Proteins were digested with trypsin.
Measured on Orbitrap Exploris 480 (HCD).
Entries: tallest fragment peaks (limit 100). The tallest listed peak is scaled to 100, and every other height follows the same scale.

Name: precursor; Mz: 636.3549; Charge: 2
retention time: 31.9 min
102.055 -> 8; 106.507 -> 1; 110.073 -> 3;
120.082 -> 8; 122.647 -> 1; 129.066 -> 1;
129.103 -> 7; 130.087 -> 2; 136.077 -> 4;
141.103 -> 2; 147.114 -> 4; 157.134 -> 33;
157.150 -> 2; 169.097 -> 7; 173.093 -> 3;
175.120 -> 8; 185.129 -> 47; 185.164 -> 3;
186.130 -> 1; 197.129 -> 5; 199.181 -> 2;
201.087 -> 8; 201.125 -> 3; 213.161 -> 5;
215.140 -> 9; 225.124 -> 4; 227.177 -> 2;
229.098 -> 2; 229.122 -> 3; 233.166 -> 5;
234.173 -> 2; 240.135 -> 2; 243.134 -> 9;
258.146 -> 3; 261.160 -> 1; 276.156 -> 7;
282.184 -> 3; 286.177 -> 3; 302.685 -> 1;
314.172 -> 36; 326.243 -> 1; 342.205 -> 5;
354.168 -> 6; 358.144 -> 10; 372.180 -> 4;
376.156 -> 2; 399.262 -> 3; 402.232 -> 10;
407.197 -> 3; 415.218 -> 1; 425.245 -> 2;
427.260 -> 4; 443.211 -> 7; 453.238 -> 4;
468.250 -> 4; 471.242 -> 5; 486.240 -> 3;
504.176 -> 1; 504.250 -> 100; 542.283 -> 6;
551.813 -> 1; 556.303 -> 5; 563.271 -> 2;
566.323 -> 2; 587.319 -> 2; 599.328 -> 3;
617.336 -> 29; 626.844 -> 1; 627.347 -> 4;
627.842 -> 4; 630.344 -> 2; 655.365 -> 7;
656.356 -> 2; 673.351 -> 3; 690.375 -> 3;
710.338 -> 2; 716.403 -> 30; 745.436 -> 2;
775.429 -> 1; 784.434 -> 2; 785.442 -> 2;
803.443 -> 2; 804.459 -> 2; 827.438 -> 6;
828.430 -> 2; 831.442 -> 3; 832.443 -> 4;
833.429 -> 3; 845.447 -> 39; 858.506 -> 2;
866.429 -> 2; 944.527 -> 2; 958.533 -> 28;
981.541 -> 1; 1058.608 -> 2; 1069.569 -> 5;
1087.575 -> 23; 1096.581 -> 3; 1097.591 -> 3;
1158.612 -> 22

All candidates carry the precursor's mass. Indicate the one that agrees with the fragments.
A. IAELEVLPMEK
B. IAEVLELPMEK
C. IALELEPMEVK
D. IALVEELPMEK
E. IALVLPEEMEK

A, that is, IAELEVLPMEK. A count of matched b and y ions gives 15 for A, 11 for B, 6 for C, 9 for D and 6 for E.

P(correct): 99%
Fragment ions: 147.114 is y1, 276.156 is y2, 407.197 is y3, 504.250 is y4, 617.336 is y5, 716.403 is y6, 845.447 is y7, 958.533 is y8, 1087.575 is y9, 1158.612 is y10, 185.129 is b2, 314.172 is b3, 427.260 is b4, 556.303 is b5, 655.365 is b6, 129.103 is y1-H2O, 130.087 is y1-NH3, 258.146 is y2-H2O, 486.240 is y4-H2O, 599.328 is y5-H2O, 827.438 is y7-H2O, 1069.569 is y9-H2O, 157.134 is a2, 286.177 is a3, 399.262 is a4, 627.347 is parent-H2O²⁺, 627.842 is parent-NH3²⁺, 173.093 is internal AE-CO, 185.164 is internal VL-CO, 201.087 is internal AE, 213.161 is internal VL, 215.140 is internal EL-CO, 225.124 is internal EL-H2O, 243.134 is internal EL, 342.205 is internal LEV, 354.168 is internal ELE-H2O, 358.144 is internal PME, 372.180 is internal ELE, 102.055 is imm. E